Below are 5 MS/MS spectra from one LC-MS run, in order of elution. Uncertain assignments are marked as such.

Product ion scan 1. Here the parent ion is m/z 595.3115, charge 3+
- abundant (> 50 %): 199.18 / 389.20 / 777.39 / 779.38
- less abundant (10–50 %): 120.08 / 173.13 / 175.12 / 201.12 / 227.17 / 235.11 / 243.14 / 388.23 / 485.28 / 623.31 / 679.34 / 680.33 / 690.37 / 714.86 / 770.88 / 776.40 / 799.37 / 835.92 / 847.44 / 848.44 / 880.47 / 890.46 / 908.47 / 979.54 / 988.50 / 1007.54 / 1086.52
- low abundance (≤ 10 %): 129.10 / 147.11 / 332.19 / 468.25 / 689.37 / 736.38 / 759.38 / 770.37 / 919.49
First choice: none found

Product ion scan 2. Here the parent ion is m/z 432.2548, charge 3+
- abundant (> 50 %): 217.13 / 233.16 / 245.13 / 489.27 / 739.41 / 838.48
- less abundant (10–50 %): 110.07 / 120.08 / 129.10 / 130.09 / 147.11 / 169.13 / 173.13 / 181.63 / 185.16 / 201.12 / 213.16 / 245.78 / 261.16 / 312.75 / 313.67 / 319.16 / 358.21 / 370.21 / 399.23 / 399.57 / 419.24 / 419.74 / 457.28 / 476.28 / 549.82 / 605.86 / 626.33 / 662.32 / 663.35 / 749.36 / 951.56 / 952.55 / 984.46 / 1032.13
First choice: VPFIVLHGIGDK (prob. 0.99)
Molecular formula: C62H99N15O15
Theoretical neutral mass: 1293.7445 Da
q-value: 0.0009
Specificity: one end was not made by the enzyme
Residues the ladder does not order: G8-I9, G10-D11
What each peak is: 110.07 Imm-H, 120.08 Imm-F, 129.10 y1-H2O, 130.09 y1-NH3, 147.11 y1, 169.13 a2, 185.16 int(IV-CO), 213.16 int(IV), 217.13 int(PF-CO), 233.16 int(FI-CO), 245.13 int(PF), 261.16 int(FI), 313.67 y6^2, 319.16 y3, 358.21 int(PFI), 370.21 y7^2, 399.23 y11^3, 399.57 y11^3 iso1, 419.74 y8^2, 457.28 b4, 476.28 y9^2, 489.27 y5, 549.82 y10^2, 626.33 y6, 739.41 y7, 838.48 y8, 951.56 y9

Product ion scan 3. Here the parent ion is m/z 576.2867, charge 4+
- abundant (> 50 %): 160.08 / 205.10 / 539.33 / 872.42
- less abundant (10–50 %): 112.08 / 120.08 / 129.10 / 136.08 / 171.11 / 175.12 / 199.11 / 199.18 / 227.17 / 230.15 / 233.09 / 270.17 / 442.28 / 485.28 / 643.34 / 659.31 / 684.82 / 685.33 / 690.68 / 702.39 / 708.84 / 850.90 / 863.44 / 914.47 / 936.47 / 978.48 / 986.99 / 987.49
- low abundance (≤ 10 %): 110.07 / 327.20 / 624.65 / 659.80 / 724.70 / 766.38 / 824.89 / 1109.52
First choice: MTPTKPMVVETFSEYPPLGR with a sodium ion in place of a proton (+21.982 Da); the site is not settled (prob. 0.90)
What each peak is: 120.08 Imm-F, 136.08 Imm-Y, 171.11 int(LG), 175.12 y1, 199.11 int(TP), 205.10 a2, 230.15 int(TK), 233.09 b2, 270.17 y5^2, 327.20 int(PTK), 442.28 y4, 539.33 y5, 624.65 y16^3, 659.31 y11^2, 690.68 y18^3, 702.39 y6, 708.84 y12^2, 872.42 y15^2, 936.47 y16^2, 978.48 y17-NH3^2, 986.99 y17^2, 987.49 y17^2 iso1

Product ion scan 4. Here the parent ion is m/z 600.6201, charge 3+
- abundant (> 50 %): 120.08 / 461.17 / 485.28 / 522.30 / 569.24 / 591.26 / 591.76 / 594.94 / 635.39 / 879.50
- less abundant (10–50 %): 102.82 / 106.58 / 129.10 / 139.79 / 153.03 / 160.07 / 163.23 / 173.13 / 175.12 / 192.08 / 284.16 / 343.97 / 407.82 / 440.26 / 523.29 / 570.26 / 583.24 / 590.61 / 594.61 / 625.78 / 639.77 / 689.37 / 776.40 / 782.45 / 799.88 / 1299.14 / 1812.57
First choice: SNYNFEKPFLYLAR and a calcium ion in place of two protons (+37.947 Da), position not fixed by the fragments (prob. 0.40)
What each peak is: 120.08 Imm-F, 175.12 y1, 440.26 y7^2, 461.17 b7^2, 522.30 y4, 583.24 b9^2, 594.61 precursor-H2O^3, 594.94 precursor-NH3^3, 635.39 y5, 639.77 b10^2, 782.45 y6, 799.88 y12^2, 879.50 y7

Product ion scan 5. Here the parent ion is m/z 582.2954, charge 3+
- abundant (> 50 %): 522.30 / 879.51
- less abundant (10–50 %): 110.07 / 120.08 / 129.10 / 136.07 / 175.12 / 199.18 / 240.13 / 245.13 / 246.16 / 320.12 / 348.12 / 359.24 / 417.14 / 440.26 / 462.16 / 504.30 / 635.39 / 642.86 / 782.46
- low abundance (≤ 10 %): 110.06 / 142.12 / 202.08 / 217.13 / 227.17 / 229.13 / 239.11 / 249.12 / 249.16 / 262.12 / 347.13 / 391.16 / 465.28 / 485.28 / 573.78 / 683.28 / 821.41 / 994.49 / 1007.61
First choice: SNYN[Ammonia-loss]FEKPFLYLAR (prob. 0.65) / SN[Ammonia-loss]YNFEKPFLYLAR (prob. 0.05)
What each peak is under the best match: 120.08 Imm-F, 136.07 Imm-Y, 175.12 y1, 202.08 b2, 217.13 int(PF-CO), 229.13 y2-NH3, 245.13 int(PF), 246.16 y2, 347.13 b3-H2O, 348.12 b3-NH3, 359.24 y3, 440.26 y7^2, 462.16 b4, 504.30 y8^2, 522.30 y4, 635.39 y5, 782.46 y6, 879.51 y7, 1007.61 y8

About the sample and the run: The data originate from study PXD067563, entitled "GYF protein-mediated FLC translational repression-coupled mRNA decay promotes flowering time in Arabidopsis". The sample was obtained from Arabidopsis thaliana. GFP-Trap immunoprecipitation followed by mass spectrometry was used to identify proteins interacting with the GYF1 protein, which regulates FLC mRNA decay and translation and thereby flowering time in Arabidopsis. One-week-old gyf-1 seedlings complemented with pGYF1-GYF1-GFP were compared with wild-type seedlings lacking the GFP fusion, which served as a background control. Sample conditions: material: seedlings; time: 1 week old; genotype: wild type; treatment: GFP-Trap pull-down; extract: GFP-Trap immunoprecipitate, on-bead digest. Protein cleavage by trypsin. MS/MS on Orbitrap Eclipse, fragmentation by HCD.